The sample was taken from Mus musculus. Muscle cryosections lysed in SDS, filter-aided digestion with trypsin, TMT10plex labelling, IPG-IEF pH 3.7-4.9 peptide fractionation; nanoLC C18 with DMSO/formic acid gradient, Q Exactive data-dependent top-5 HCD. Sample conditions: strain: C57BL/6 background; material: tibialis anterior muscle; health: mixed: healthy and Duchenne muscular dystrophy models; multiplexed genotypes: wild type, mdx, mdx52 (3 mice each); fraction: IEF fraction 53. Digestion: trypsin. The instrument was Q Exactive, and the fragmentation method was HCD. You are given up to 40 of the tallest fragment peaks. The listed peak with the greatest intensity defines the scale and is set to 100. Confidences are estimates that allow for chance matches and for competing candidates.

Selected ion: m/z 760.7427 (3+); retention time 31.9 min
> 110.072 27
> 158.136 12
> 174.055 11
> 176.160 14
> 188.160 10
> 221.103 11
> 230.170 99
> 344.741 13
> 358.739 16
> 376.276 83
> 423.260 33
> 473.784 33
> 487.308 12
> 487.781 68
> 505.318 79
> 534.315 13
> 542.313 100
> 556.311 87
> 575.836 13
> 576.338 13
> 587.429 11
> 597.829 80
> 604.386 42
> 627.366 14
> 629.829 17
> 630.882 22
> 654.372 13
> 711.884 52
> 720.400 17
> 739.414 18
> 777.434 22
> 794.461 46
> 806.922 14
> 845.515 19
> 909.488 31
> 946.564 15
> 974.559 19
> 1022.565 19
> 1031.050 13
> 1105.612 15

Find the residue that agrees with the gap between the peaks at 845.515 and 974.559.
A residue mass of 129.043, that of glutamate (E), matches the observed gap of 129.044.

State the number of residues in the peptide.
The peptide is 12 residues long.

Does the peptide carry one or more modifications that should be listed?
Yes, the following: a TMT 6/10/11-plex tag on the N-terminus, a TMT 6/10/11-plex tag on K1, oxidation on M6, oxidation to kynurenine on W9 and a TMT 6/10/11-plex tag on K12.

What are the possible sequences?
[TMT6plex]-K[TMT6plex]EEEHM[Oxidation]IDW[Trp->Kynurenin]VEK[TMT6plex] (90%)

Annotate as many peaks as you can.
y1 at 376.276, y2 at 505.318, y3 at 604.386, y4 at 794.461, y5 at 909.488, y6 at 1022.565, b1 at 587.429, b2++ at 358.739, b3 at 845.515, b3++ at 423.260, b4 at 974.559, b4++ at 487.781, b5++ at 556.311, b6++ at 629.829, y2-H2O at 487.308, y4-NH3 at 777.434, y7-CH4SO at 1105.612, a4 at 946.564, precursor-CH4SO+++ at 739.414, H immonium at 110.072, cleaved tag at 230.170